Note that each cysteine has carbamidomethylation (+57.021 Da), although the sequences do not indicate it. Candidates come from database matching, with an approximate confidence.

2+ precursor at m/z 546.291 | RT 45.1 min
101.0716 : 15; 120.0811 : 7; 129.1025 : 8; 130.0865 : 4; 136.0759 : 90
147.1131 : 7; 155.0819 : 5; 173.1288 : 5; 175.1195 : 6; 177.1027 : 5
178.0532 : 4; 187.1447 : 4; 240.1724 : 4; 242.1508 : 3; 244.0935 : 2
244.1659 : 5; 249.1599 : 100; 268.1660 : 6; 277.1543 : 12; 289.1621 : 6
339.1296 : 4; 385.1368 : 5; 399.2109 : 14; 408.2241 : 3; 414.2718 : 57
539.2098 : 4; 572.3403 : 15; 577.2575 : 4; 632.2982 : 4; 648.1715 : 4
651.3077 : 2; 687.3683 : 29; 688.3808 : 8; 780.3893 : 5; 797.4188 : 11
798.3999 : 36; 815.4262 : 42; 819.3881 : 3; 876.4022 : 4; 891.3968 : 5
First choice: YIQDGTPGIK, probability 0.99
Chemical formula: C49H78N12O16
Calculated mass: 1090.5659 Da
Intensity explained: 82%
Bonds covered: 6 of 9
Observed mass: 1090.567 Da
Residues whose order the peaks leave open: Y1-I2, P7-I9
Labelled peaks: 249.16 is a2, 136.08 is immonium Y, 414.27 is y4, 815.43 is y8, 798.40 is y8-17, 687.37 is y7, 572.34 is y6, 101.07 is immonium Q, 399.21 is y8-18^2, 277.15 is b2, 797.42 is y8-18, 129.10 is y1-18, 147.11 is y1, 268.17 is int. PGI, 155.08 is int. PG, 130.09 is y1-17, 577.26 is b5, 242.15 is int. IQ, 244.09 is int. QD

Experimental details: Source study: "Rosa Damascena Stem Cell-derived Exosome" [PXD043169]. Sample species: Rosa x damascena. Experimental condition: material: stem cell-derived exosome; extract: SDS-PAGE in-gel tryptic digest. The digestion used trypsin. Mass spectrometer: Q Exactive.